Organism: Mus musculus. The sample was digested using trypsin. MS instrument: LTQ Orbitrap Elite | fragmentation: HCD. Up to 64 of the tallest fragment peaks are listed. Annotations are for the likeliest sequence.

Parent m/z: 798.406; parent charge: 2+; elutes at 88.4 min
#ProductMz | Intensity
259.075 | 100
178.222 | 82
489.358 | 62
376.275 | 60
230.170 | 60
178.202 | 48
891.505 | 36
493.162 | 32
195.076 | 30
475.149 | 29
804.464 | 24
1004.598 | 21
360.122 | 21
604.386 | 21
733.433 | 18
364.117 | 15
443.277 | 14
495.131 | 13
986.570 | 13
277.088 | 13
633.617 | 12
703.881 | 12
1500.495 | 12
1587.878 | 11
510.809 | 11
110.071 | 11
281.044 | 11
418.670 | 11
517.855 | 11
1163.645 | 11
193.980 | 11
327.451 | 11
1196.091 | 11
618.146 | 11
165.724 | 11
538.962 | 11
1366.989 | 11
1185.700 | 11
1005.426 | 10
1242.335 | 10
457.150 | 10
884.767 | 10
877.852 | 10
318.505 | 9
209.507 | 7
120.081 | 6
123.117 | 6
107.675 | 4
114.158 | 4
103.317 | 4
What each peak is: 376.275 (y1), 489.358 (y2), 604.386 (y3), 733.433 (y4), 804.464 (y5), 891.505 (y6), 1004.598 (y7), 277.088 (b2), 493.162 (b4), 986.570 (y7-H2O), 259.075 (b2-H2O), 360.122 (b3-H2O), 475.149 (b4-H2O), 364.117 (int(M[+15.9949]TD)), 230.170 (whole tag)
Match: [+42.0106]-SM[+15.9949]TDVLSAEDIK[+229.1629]
Est. probability: 99%
Also possible: none found
Modified residues: acetylation on the N-terminus, oxidation on M2 and a TMT 6/10/11-plex tag on K12
Theoretical neutral mass: 1594.7963 Da
Cleavages seen: 9 of 11
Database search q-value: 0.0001
Source protein: Parvalbumin alpha (Pvalb, P32848)
Protein's organism: Mus musculus
Measured neutral mass: 1594.797 Da
Order taken from the database: S1-M2, T3-D4